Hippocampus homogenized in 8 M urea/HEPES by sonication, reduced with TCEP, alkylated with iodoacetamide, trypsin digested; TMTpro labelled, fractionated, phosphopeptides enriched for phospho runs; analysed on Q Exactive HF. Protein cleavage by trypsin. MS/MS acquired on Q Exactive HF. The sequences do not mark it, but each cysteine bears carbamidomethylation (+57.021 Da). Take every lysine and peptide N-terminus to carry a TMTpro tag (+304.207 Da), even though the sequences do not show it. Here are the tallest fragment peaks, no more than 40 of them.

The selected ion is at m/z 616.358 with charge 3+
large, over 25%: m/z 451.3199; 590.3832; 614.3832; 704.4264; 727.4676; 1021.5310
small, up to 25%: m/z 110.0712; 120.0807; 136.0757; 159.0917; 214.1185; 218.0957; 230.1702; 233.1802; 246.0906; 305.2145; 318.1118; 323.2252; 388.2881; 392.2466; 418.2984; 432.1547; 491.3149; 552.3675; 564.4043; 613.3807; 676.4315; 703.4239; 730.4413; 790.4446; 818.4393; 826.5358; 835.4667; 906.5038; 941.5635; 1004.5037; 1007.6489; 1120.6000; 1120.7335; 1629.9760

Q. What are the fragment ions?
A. y(1) = 451.3199 | y(2) = 614.3832 | y(3) = 727.4676 | y(4) = 826.5358 | y(5) = 941.5635 | b(1) = 392.2466 | b(2) = 491.3149 | b(3) = 590.3832 | b(4) = 704.4264 | b(5) = 835.4667 | b(6) = 906.5038 | b(7) = 1021.5310 | b(8) = 1120.6000 | b(5)-NH3 = 818.4393 | b(7)-NH3 = 1004.5037 | a(4) = 676.4315 | internal VN = 214.1185 | internal NM-CO = 218.0957 | internal NM = 246.0906 | internal MAD = 318.1118 | internal NMAD = 432.1547 | immonium Y = 136.0757 | intact tag = 305.2145

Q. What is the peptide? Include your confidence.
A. SVVNMADVIYK
Match confidence: 99%

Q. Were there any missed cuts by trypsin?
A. None were missed.

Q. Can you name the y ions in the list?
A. y1, y2, y3, y4 and y5.